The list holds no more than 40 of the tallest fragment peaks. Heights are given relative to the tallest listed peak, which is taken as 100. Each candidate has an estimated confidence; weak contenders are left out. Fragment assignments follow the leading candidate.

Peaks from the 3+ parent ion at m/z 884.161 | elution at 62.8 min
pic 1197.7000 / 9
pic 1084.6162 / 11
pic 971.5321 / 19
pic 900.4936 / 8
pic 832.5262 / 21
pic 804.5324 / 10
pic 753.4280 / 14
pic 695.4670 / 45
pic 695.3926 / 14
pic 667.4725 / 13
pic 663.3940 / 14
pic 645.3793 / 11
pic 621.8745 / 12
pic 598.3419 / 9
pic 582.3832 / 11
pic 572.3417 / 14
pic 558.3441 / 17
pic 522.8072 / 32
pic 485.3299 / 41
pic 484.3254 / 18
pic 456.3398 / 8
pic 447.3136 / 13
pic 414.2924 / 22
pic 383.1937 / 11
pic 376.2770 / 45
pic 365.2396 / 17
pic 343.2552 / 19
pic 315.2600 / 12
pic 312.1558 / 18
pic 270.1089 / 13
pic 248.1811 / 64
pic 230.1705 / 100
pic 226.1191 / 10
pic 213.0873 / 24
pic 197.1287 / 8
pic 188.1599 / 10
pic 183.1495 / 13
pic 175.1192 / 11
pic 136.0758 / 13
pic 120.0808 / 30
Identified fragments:
175.1192 y1 +R
343.2552 b1 +(+229.16)-L
414.2924 b2 +A
485.3299 b3 +A
582.3832 b4 +P
695.4670 b5 +I
832.5262 b6 +H
522.8072 b8++ +PD
572.3417 b9++ +V
621.8745 b10++ +V
695.3926 b11++ +M(+15.99)
484.3254 y4-CH4SO
753.4280 y7-CH4SO
900.4936 y8-CH4SO
971.5321 y9-CH4SO
1084.6162 y10-CH4SO
1197.7000 y11-CH4SO
315.2600 a1
667.4725 a5
804.5324 a6
270.1089 int. PGD
312.1558 int. PDV
383.1937 int. PGDI
120.0808 Imm-F
230.1705 intact tag
Plausible peptides:
- (+229.16)-LAAPIHPDVVM(+15.99)LIAFPGDILM(+15.99)R | very strong, 99%
PTMs: a TMT 6/10/11-plex tag on the N-terminus, oxidation on M11 and oxidation on M21; Theoretical neutral mass: 2649.4589 Da; Bonds covered: 11 of 21

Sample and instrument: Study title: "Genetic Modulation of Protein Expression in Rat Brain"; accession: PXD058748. The sample comes from Rattus norvegicus. Experimental condition: material: whole brain. The peptides come from proteins digested with trypsin. The mass spectrometer used was Orbitrap Fusion, with HCD as the fragmentation method.